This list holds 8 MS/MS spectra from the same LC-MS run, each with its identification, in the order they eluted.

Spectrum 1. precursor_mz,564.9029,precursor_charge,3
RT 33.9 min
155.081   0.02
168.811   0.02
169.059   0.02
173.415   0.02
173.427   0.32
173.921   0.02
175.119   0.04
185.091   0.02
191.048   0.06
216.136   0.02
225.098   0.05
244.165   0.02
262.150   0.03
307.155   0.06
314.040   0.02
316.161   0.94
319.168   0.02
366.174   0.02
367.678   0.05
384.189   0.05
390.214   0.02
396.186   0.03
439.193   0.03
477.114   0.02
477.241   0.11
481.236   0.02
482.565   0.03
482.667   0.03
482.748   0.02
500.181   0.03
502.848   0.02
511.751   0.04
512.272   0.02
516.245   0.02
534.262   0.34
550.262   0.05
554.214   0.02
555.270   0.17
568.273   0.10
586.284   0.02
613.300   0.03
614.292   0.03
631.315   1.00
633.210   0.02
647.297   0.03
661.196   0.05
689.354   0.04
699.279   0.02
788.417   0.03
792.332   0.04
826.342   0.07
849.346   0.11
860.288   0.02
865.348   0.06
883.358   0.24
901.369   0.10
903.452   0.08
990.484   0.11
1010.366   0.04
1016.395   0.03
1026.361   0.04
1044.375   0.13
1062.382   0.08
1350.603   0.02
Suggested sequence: EGSKPSPC[+58.0055]GC[+58.0055]PGSQSR (high)
Annotation: internal-PG 155.081; b2-H2O 169.059; y1 175.119; internal-PS 185.091; internal-SK 216.136; y2 262.150; y6-H2O^2 307.155; y6^2 316.161; b4-H2O 384.189; y3 390.214; internal-PC[+58.0055]GC[+58.0055] 477.114; y4 477.241; b5-H2O 481.236; internal-PSPC[+58.0055]G 500.181; y5 534.262; y10^2 554.214; b6-H2O 568.273; b6 586.284; y6-H2O 613.300; y6-NH3 614.292; y6 631.315; internal-PSPC[+58.0055]GC[+58.0055] 661.196; y7 792.332; b8-H2O 826.342; y8 849.346; b9-H2O 883.358; b9 901.369; y9 1010.366; b10-H2O 1044.375; b10 1062.382

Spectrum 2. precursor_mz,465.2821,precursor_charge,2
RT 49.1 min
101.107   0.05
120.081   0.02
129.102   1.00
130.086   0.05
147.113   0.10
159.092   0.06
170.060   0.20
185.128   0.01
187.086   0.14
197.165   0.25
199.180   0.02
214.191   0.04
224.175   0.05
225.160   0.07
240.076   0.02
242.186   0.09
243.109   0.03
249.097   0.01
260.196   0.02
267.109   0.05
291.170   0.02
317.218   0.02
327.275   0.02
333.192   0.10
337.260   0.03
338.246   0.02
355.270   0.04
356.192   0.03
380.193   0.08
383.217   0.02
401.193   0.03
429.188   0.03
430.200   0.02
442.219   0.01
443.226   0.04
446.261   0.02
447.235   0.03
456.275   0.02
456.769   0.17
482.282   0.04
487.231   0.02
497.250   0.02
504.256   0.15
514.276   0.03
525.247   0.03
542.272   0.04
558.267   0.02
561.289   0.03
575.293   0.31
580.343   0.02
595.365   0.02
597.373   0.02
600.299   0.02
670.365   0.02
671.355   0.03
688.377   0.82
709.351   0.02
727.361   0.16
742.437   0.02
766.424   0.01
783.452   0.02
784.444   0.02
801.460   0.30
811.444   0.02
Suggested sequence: KIIAGNWK (very high)
Annotation: a1 101.107; y1-H2O 129.102; y1-NH3 130.086; y1 147.113; immonium W 159.092; internal-IA 185.128; a2 214.191; b2-H2O 224.175; b2-NH3 225.160; b2 242.186; internal-AGN 243.109; a3 327.275; y2 333.192; b3-H2O 337.260; b3-NH3 338.246; b3 355.270; internal-IAGN 356.192; internal-AGNW 429.188; y3 447.235; p-H2O^2 456.275; p-NH3^2 456.769; y4-NH3 487.231; y4 504.256; y5-NH3 558.267; y5 575.293; b6-NH3 580.343; b6 597.373; y6-NH3 671.355; y6 688.377; b7-NH3 766.424; b7 783.452; y7 801.460

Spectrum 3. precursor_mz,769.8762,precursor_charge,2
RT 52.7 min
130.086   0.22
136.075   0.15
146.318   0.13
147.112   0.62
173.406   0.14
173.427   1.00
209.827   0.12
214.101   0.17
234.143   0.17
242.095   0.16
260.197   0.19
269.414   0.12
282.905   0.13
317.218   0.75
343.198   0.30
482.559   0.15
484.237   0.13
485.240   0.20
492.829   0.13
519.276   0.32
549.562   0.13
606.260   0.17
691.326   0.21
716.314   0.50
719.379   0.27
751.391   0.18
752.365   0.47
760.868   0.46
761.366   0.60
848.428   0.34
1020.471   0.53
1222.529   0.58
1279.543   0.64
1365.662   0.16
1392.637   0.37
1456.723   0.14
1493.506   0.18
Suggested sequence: RTNLYAEGDSDGIK (high)
Annotation: y1-NH3 130.086; immonium Y 136.075; y1 147.112; y2 260.197; y3 317.218; y5 519.276; y7 691.326; b6 719.379; p-H2O^2 760.868; p-NH3^2 761.366; b7 848.428; b9 1020.471; b11 1222.529; b12 1279.543; b13 1392.637

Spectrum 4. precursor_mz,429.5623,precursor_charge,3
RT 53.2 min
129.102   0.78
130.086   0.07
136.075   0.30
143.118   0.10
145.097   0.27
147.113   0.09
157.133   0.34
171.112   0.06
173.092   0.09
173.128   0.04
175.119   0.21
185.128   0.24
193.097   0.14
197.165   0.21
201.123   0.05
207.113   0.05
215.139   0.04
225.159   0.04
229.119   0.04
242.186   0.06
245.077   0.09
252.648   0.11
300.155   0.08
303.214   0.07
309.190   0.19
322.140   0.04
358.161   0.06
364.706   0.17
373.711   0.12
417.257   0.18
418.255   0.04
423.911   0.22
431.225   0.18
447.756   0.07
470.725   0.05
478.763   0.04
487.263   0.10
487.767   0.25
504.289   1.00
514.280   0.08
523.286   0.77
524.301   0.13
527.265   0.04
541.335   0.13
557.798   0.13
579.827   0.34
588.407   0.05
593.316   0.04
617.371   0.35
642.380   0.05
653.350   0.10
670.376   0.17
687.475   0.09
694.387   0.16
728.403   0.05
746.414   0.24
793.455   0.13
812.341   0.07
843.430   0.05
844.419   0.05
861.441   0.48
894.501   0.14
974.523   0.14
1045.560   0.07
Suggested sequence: TAGYTVYRVEK (high)
Annotation: y1-H2O 129.102; y1-NH3 130.086; immonium Y 136.075; a2 145.097; y1 147.113; b2 173.092; y7^2 447.756; y9^2 557.798; y10^2 593.316; y5 694.387; y6 793.455; y7 894.501
Probable co-eluting peptide: KIALDELSNKR, 3+, precursor 429.59. Ions: y1 175.119; b2 242.186; y2 303.214; y3 417.257; y4 504.289; b5 541.335; y5 617.371; b6 670.376; y6 746.414; y7 861.441; y8 974.523; y9 1045.560

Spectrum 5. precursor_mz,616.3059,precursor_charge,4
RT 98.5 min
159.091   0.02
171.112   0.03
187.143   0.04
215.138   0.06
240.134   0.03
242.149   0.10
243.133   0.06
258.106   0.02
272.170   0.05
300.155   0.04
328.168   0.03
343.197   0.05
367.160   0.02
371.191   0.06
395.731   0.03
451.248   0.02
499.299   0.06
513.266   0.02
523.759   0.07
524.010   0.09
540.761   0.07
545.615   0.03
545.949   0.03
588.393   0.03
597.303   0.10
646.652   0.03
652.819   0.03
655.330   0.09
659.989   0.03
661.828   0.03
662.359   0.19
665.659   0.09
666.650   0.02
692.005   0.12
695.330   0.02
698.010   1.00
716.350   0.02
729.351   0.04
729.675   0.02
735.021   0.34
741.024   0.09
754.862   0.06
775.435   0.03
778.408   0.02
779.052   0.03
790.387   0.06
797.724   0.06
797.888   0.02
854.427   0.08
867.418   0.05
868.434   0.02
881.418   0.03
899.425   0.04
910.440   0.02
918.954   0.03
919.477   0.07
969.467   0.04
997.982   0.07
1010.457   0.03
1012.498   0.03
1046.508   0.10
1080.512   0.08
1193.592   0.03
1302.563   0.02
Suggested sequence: AGIEPGTEKAWEIC[+58.0055]EKYNLPR (high)
Annotation: immonium W 159.091; internal-GI 171.112; internal-IE-CO 215.138; b3 242.149; internal-IE 243.133; y2 272.170; internal-GIE 300.155; a4 343.197; b4 371.191; y6^2 395.731; y7-H2O^2 451.248; y4 499.299; internal-PGTEK 513.266; y8^2 540.761; y9^2 597.303; y15^3 646.652; y10-H2O^2 652.819; y10^2 661.828; y5 662.359; y16^3 665.659; y17^3 698.010; y18^3 741.024; y11^2 754.862; y12^2 790.387; y20^3 797.724; y13^2 854.427; y14-NH3^2 910.440; y14^2 918.954; y15^2 969.467; y16^2 997.982; y17^2 1046.508; y8 1080.512; y9 1193.592

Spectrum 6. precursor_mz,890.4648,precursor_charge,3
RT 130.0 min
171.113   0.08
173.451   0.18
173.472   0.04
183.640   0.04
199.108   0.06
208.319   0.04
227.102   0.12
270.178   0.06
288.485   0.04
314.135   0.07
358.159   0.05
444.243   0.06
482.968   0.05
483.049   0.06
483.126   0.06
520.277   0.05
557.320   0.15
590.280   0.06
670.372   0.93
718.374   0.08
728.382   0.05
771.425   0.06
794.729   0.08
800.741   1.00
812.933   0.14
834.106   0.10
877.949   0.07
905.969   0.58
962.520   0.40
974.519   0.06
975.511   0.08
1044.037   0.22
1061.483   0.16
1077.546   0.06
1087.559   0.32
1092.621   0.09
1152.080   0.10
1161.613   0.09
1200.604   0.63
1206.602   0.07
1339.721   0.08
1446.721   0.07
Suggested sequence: IGVPESYLGEGLDPEVREAVLEAAR (high)
Annotation: b2 171.113; internal-PE-CO 199.108; internal-PE 227.102; b3 270.178; internal-PES 314.135; y10^2 557.320; internal-PESYL 590.280; y12^2 670.372; y22^3 800.741; y15^2 812.933; y17^2 905.969; y18^2 962.520; y19^2 1044.037; y20^2 1087.559; y21^2 1152.080; y22^2 1200.604; y12 1339.721

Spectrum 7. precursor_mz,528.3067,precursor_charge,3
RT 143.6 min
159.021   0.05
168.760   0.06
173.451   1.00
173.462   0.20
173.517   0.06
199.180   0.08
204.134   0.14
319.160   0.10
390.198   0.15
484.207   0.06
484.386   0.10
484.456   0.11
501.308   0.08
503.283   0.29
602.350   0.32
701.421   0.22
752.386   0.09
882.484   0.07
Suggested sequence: ILNIADEIVVIADGK (high)
Annotation: a2 199.180; y2 204.134; y3 319.160; y4 390.198; y5 503.283; y6 602.350; y7 701.421; b7-NH3 752.386; b8 882.484

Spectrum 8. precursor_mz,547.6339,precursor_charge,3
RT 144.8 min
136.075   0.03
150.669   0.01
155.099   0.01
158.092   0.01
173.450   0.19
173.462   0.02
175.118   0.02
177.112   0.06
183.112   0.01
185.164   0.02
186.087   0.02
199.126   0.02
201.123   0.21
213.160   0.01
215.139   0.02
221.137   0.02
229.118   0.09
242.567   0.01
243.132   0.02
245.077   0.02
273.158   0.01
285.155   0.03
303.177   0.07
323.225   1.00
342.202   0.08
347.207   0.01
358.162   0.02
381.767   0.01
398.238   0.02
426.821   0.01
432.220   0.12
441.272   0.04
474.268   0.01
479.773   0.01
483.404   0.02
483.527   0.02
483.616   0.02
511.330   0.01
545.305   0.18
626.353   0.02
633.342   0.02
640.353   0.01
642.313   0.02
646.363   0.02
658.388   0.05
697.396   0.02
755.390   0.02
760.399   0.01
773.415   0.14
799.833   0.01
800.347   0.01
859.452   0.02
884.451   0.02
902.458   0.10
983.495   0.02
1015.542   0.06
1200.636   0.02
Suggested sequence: DILVGQIEDIIEQR (very high)
Annotation: y1-NH3 158.092; y1 175.118; internal-LV-CO 185.164; internal-GQ 186.087; a2 201.123; internal-LV 213.160; internal-IE-CO 215.139; b2 229.118; internal-IE 243.132; internal-ED 245.077; y4^2 273.158; internal-VGQ 285.155; y2 303.177; b3 342.202; internal-IED 358.162; internal-LVGQ 398.238; y3 432.220; b4 441.272; y4 545.305; b6 626.353; y5 658.388; y6 773.415; y7-H2O 884.451; y7 902.458; b9 983.495; y8 1015.542

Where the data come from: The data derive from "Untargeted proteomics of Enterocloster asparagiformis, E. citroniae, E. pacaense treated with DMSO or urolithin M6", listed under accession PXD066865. The sample: material: cell lysate; treatment: vehicle (DMSO); time: 4 h. Peptides were generated by digestion with trypsin. Acquisition was done on Orbitrap Fusion.